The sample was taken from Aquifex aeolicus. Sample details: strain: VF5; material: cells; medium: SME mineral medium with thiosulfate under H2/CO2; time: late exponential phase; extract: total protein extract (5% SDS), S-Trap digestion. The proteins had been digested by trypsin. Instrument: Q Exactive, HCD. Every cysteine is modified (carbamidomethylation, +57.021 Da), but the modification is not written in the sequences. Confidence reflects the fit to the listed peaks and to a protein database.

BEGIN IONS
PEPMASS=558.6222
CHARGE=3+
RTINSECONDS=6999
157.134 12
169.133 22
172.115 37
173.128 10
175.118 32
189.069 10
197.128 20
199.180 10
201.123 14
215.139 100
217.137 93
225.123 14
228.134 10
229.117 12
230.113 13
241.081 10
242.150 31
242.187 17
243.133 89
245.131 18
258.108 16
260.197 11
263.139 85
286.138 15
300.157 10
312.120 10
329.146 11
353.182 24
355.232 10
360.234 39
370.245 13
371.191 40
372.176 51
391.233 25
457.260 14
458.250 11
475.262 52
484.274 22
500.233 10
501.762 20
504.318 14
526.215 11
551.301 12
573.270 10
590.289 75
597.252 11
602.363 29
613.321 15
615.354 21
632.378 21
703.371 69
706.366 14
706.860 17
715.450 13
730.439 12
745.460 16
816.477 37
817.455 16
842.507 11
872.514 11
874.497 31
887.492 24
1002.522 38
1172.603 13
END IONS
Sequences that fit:
#1 MLQEAVDALIDN[+0.9840]GKR | very high, 99%
Error: -0.4 ppm
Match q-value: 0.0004
From protein: DNA-directed RNA polymerase subunit beta' (rpoC, O67763)
Taxon: Aquifex aeolicus
Fragment annotation:
ion	m/z
y1+	175.118
a2+	217.137
b2+	245.131
AVD internal	286.138
EAV internal	300.157
QEA internal	329.146
LQE-H2O internal	353.182
y3+	360.234
LQE internal	371.191
y4+	475.262
y9++	501.762
y10++	551.301
b5+	573.270
y5+	590.289
y6+	703.371
y13-H2O++	706.366
y13-NH3++	706.860
y8+	887.492
y9+	1002.522